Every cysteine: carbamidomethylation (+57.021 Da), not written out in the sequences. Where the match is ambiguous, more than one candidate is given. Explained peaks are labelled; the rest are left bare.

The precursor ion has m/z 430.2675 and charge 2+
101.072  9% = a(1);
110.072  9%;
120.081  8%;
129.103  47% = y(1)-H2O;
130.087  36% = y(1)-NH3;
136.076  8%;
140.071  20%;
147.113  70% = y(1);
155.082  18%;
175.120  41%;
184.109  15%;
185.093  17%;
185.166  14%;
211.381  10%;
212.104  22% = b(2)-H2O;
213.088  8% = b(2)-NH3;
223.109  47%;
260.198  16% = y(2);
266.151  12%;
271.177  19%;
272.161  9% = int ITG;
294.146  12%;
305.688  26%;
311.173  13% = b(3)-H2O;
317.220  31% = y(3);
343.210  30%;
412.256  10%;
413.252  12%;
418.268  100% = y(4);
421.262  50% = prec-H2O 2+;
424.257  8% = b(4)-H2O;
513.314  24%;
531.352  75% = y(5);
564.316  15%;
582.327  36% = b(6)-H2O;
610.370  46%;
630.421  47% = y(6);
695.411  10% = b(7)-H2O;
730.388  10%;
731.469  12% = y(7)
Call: QTVITGIK - 99%
Mods: none
Molecular formula: C38H70N10O12
Precursor mass error: +3.5 ppm
Backbone bonds with an ion: 7 of 7
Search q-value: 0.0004
Precursor neutral mass: 858.520 Da
Order taken from the database: none

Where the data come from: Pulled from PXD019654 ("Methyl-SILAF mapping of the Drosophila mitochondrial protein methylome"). The sample was sourced from Drosophila melanogaster. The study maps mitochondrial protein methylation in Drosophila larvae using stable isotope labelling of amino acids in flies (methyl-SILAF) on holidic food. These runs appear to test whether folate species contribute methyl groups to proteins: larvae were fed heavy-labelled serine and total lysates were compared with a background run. Protein cleavage by trypsin. Fragmented by HCD.